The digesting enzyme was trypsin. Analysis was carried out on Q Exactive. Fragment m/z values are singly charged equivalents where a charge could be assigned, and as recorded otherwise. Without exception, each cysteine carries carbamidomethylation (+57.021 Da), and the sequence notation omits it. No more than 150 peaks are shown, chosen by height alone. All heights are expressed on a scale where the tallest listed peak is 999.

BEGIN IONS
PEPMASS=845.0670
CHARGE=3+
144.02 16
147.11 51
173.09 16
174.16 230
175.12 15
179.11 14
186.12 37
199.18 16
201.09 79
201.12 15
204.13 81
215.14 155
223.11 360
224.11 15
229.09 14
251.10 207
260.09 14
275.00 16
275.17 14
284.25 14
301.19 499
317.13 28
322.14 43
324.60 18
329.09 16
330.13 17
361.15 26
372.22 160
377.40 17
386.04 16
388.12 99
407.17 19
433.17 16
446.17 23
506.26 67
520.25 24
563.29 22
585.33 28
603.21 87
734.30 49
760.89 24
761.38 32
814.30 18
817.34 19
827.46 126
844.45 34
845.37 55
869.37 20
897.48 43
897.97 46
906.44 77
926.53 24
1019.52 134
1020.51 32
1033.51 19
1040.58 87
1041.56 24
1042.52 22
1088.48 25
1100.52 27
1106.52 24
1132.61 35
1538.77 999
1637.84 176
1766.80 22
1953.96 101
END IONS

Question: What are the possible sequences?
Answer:
* SYAEECGVVPDGHIITNQGSPFR | 99%

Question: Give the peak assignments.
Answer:
internal-AE-CO: 173.09
y1: 175.12
internal-AE: 201.09
internal-IT: 215.14
a2: 223.11
a2 isotope: 224.11
b2: 251.10
internal-CGV: 317.13
b3: 322.14
internal-AEE: 330.13
internal-PDGH: 407.17
b4-H2O: 433.17
internal-ECGV: 446.17
internal-PDGHI: 520.25
y5: 563.29
y14-H2O^2+: 760.89
y14-NH3^2+: 761.38
y17^2+: 897.48
y8: 906.44
y9: 1019.52
y19-NH3^2+: 1033.51
b21^2+: 1106.52
y10: 1132.61
y14: 1538.77
y15: 1637.84
y18: 1953.96
Probable co-eluting peptide: EEM(ox)SQLTGQNSGDVNVEINVAPGK (3+, m/z 844.73): y1 147.11, y2 204.13, y3 301.19, y4 372.22, y6 585.33, b6 734.30, y8 827.46, y9 926.53, y10 1040.58